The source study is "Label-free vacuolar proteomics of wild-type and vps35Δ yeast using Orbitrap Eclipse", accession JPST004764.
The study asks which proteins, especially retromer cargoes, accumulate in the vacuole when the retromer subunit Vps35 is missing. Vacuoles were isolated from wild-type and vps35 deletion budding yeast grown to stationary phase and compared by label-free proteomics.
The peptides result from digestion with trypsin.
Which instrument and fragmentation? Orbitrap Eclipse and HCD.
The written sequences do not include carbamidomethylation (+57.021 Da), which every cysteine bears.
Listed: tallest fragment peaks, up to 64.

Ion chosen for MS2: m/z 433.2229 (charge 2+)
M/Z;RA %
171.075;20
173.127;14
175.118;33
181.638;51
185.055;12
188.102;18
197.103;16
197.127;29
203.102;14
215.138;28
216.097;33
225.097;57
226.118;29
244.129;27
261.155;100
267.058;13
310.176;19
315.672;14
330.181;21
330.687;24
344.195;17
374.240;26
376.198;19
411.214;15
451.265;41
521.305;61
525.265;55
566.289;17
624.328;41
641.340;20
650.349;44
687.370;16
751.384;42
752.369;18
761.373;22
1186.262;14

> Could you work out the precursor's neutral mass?
The neutral mass is 864.431 Da, from (m/z − 1.00728) × 2.

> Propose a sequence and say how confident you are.
NTEFINK
P(correct): 99%

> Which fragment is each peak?
a2: 188.10
b2: 216.10
y2-NH3: 244.13
y2: 261.16
y3: 374.24
y6++: 376.20
y4: 521.31
y5: 650.35
y6: 751.38

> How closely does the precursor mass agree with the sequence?
Expected m/z 433.2243; deviation -3.3 ppm.